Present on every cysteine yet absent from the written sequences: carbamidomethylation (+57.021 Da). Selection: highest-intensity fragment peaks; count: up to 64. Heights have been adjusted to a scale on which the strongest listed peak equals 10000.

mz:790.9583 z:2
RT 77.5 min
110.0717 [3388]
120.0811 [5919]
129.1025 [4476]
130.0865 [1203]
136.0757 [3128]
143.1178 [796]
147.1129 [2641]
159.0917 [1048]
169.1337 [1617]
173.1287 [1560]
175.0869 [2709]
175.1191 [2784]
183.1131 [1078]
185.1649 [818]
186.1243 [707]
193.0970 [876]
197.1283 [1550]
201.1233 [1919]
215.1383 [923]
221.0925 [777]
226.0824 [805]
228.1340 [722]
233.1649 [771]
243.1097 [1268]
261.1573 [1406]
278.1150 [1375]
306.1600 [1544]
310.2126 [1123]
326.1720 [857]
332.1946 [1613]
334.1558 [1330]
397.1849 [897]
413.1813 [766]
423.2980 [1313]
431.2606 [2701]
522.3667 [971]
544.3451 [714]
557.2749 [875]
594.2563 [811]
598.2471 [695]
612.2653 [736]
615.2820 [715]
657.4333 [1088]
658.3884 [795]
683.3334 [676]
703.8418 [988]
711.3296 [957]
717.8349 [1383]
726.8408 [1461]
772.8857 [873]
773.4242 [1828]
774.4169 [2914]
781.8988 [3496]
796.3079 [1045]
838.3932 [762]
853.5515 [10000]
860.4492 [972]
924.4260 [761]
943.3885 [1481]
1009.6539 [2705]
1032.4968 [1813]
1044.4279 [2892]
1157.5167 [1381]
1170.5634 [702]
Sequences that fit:
1) ISENQGVPVLIVANK: 0.99
Modified residues: none; Molecular formula: C70H121N19O22; Calculated mass: 1579.8934 Da; Mass error: +5.5 ppm; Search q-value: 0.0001; Protein: ADP-ribosylation factor-like protein 4A (ARL4A, P40617); Position in protein: 121-135; Observed mass: 1579.902 Da; Residues whose order the peaks leave open: I1-S2, E3-Q5, G6-V7, P8-V9
Labelled peaks:
110.0717 [3388] ?
120.0811 [5919] ?
129.1025 [4476] y1-H2O
130.0865 [1203] y1-NH3
136.0757 [3128] ?
143.1178 [796] ?
147.1129 [2641] y1
159.0917 [1048] ?
169.1337 [1617] ?
173.1287 [1560] a2
175.0869 [2709] ?
175.1191 [2784] ?
183.1131 [1078] b2-H2O
185.1649 [818] ?
186.1243 [707] ?
193.0970 [876] ?
197.1283 [1550] ?
201.1233 [1919] b2
215.1383 [923] ?
221.0925 [777] ?
226.0824 [805] ?
228.1340 [722] ?
233.1649 [771] ?
243.1097 [1268] ?
261.1573 [1406] y2
278.1150 [1375] ?
306.1600 [1544] ?
310.2126 [1123] internal-PVL
326.1720 [857] ?
332.1946 [1613] y3
334.1558 [1330] ?
397.1849 [897] ?
413.1813 [766] ?
423.2980 [1313] internal-PVLI
431.2606 [2701] y4
522.3667 [971] internal-PVLIV
544.3451 [714] y5
557.2749 [875] ?
594.2563 [811] ?
598.2471 [695] ?
612.2653 [736] b6-NH3
615.2820 [715] ?
657.4333 [1088] y6
658.3884 [795] ?
683.3334 [676] ?
703.8418 [988] ?
711.3296 [957] b7-NH3
717.8349 [1383] ?
726.8408 [1461] ?
772.8857 [873] ?
773.4242 [1828] ?
774.4169 [2914] ?
781.8988 [3496] ?
796.3079 [1045] ?
838.3932 [762] ?
853.5515 [10000] y8
860.4492 [972] ?
924.4260 [761] ?
943.3885 [1481] ?
1009.6539 [2705] y10
1032.4968 [1813] ?
1044.4279 [2892] ?
1157.5167 [1381] ?
1170.5634 [702] ?

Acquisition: Sample species: Homo sapiens. Digestion: trypsin. The mass spectrometer used was Q Exactive HF, with HCD as the fragmentation method.